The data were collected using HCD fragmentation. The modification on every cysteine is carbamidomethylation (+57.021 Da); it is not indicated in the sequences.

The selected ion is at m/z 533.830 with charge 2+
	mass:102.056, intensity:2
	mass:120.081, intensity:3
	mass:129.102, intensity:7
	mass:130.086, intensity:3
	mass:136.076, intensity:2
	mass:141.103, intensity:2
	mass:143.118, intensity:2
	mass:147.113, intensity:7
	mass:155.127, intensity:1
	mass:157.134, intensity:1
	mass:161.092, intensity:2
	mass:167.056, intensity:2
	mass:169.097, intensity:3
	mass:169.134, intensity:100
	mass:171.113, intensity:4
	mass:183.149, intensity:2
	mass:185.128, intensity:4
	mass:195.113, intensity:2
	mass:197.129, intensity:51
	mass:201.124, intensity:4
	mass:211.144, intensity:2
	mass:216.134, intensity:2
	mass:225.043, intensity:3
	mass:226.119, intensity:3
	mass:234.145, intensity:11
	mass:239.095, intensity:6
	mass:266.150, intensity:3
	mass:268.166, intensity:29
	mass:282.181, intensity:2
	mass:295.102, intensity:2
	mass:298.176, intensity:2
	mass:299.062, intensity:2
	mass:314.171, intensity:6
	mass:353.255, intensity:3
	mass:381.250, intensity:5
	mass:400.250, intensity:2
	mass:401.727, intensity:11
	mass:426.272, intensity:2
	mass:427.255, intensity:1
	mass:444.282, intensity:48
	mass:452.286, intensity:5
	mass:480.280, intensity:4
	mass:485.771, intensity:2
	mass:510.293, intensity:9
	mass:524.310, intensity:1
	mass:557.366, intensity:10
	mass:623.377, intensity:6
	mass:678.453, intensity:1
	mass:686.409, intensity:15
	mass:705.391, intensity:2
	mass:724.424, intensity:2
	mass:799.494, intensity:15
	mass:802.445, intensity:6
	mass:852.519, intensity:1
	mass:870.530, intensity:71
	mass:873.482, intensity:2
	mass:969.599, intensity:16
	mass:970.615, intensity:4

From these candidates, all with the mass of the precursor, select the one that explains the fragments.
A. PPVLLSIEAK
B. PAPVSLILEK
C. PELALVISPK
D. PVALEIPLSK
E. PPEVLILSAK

Answer: D
Match counts for b and y ions: 3 for A, 4 for B, 5 for C, 14 for D and 3 for E.

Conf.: almost certain, 99%
Identified fragments: imm. E (102.056) | y(1)-H2O (129.102) | y(1)-NH3 (130.086) | internal VA-CO (143.118) | y(1) (147.113) | internal AL-CO (157.134) | a(2) (169.134) | internal VA (171.113) | internal IP-CO (183.149) | internal AL (185.128) | b(2) (197.129) | internal LS (201.124) | internal IP (211.144) | y(2)-H2O (216.134) | y(2) (234.145) | b(3) (268.166) | internal PLS (298.176) | internal ALE (314.171) | a(4) (353.255) | b(4) (381.250) | y(7)++ (400.250) | y(4)-H2O (426.272) | y(4)-NH3 (427.255) | y(4) (444.282) | b(5) (510.293) | y(5) (557.366) | b(6) (623.377) | y(6) (686.409) | y(7) (799.494) | y(8)-H2O (852.519) | y(8) (870.530) | y(9) (969.599)